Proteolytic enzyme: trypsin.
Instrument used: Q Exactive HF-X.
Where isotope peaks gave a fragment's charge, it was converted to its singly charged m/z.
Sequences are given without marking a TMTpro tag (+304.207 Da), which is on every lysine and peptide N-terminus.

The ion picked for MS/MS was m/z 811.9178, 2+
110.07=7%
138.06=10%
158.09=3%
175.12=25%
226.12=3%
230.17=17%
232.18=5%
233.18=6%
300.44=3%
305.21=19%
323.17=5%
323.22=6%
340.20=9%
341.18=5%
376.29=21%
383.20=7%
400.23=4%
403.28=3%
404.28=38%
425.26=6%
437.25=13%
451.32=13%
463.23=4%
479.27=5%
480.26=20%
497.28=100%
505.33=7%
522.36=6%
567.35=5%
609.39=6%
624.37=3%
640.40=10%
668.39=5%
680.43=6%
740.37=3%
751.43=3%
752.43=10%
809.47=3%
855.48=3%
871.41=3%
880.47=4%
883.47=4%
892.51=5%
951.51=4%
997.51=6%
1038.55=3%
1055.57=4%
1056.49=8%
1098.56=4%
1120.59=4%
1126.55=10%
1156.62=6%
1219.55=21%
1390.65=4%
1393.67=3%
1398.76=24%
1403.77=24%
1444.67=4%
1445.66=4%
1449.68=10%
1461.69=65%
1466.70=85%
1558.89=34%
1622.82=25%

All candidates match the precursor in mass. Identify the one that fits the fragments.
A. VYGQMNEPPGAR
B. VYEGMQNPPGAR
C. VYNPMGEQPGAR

Option A.

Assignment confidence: 99%
What each peak is:
* 497.28 = y5
* 404.28 = b1
* 1622.82 = prec
* 175.12 = y1
* 1219.55 = y11
* 376.29 = a1
* 480.26 = y5-17
* 305.21 = cleaved tag
* 1126.55 = b7
* 752.43 = b4
* 1056.49 = y10
* 383.20 = y4-17
* 997.51 = b6
* 567.35 = b2
* 323.17 = int(PPGA)
* 400.23 = y4
* 1098.56 = a7
* 883.47 = b5
* 871.41 = y8
* 624.37 = b3
* 158.09 = y1-17
* 740.37 = y7
* 855.48 = a5
* 226.12 = int(PGA)